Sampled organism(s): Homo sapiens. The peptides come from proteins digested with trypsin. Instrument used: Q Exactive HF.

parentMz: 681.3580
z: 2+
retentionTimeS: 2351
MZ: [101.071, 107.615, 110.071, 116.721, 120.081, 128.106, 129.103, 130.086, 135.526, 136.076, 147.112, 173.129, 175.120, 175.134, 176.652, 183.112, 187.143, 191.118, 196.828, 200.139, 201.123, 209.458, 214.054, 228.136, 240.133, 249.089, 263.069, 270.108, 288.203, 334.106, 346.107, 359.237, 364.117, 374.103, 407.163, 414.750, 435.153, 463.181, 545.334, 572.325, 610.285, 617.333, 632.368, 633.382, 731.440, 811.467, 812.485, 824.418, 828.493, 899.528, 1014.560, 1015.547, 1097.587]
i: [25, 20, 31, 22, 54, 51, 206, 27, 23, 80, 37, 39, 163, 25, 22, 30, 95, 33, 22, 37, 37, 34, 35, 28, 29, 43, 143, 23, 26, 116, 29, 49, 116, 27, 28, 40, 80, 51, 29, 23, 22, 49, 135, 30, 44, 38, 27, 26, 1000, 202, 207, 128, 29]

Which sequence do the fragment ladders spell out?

Charge 2+ and m/z 681.3580 put the neutral mass of the precursor at 1360.701 Da.

y-ion series, C-terminus onward, starting at 19.018 (water plus a proton):
y1 175.120: +156.102 = R
y2 288.203: +113.083 = L/I
y3 359.237: +71.034 = A
y ion 545.334: +186.097 = a gap consistent with W, or S + V
y ion 632.368: +87.034 = S
y ion 731.440: +99.072 = V
y ion 828.493: +97.053 = P
y ion 899.528: +71.035 = A
y ion 1014.560: +115.032 = D
Difference between MH+ and the last y ion: 347.15 = a gap that this step does not resolve

b series read N-terminus first; origin at a proton (1.007):
b2 201.123: +200.116 = a gap consistent with L/I + S, or T + V
b4 463.181: +262.058 = a gap consistent with D + M(+15.99)

Joining the ladders at b 201.123 and y 1014.560: 147.03 = M(+15.99)

These steps get as far as [200.116 Da]M(+15.99)DAPVS[186.097 Da]ALR, leaving the gaps open. Read L as L or I.

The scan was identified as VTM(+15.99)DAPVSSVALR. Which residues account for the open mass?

Gap 200.116 -> VT (200.116)
Gap 186.097 -> SV (186.100)
Peptide mass: 1360.702 Da (calculated).

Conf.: very strong
Fragment matches:
173.129 → a2
175.120 → y1
183.112 → b2-H2O
201.123 → b2
249.089 → int. TM(+15.99)
263.069 → int. M(+15.99)D
288.203 → y2
334.106 → int. M(+15.99)DA
346.107 → int. TM(+15.99)D-H2O
359.237 → y3
364.117 → int. TM(+15.99)D
414.750 → y8^2+
435.153 → int. TM(+15.99)DA
463.181 → b4
545.334 → y5
632.368 → y6
731.440 → y7
811.467 → y8-NH3
828.493 → y8
899.528 → y9
1014.560 → y10
1097.587 → y11-CH4SO